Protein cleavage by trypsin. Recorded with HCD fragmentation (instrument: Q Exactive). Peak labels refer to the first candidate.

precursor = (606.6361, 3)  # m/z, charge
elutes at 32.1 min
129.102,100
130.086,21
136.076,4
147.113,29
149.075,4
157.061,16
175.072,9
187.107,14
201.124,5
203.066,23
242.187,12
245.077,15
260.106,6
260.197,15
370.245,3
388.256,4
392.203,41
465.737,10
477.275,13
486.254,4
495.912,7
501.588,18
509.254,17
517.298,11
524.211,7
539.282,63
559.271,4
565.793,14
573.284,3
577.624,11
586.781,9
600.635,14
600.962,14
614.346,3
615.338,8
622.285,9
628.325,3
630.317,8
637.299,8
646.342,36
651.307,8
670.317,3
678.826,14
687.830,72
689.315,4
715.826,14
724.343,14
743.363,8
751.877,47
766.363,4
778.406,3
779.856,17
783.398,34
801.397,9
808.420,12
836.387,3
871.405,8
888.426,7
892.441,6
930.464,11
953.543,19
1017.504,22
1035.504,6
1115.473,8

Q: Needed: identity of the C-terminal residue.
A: It is lysine (K).

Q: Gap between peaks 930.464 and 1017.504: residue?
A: A difference of 87.040 is observed; it matches serine (S), residue mass 87.032.

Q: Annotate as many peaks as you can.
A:
- 147.113: y1 +K
- 260.197: y2 +I
- 388.256: y3 +Q
- 517.298: y4 +E
- 646.342: y5 +E
- 783.398: y6 +H
- 392.203: y6++
- 930.464: y7 +F
- 465.737: y7++
- 1017.504: y8 +S
- 509.254: y8++
- 565.793: y9++ +I
- 630.317: y10++ +E
- 687.830: y11++ +D
- 751.877: y12++ +K
- 501.588: y12+++
- 808.420: y13++ +L
- 539.282: y13+++
- 577.624: y14+++ +D
- 203.066: b2 +SD
- 559.271: b5 +LKD
- 801.397: b7 +EI
- 888.426: b8 +S
- 1035.504: b9 +F
- 586.781: b10++ +H
- 651.307: b11++ +E
- 715.826: b12++ +E
- 779.856: b13++ +Q
- 836.387: b14++ +I
- 129.102: y1-H2O
- 130.086: y1-NH3
- 242.187: y2-H2O
- 370.245: y3-H2O
- 628.325: y5-H2O
- 766.363: y6-NH3
- 678.826: y11-H2O++
- 743.363: y12-NH3++
- 871.405: b8-NH3
- 175.072: a2
- 600.635: p-H2O+++
- 600.962: p-NH3+++
- 201.124: internal IS
- 245.077: internal DE
- 486.254: internal LKDE
- 524.211: internal HEEQ

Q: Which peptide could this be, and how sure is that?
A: SDLKDEISFHEEQIK
Conf.: firm, 99%
Runners-up: none in contention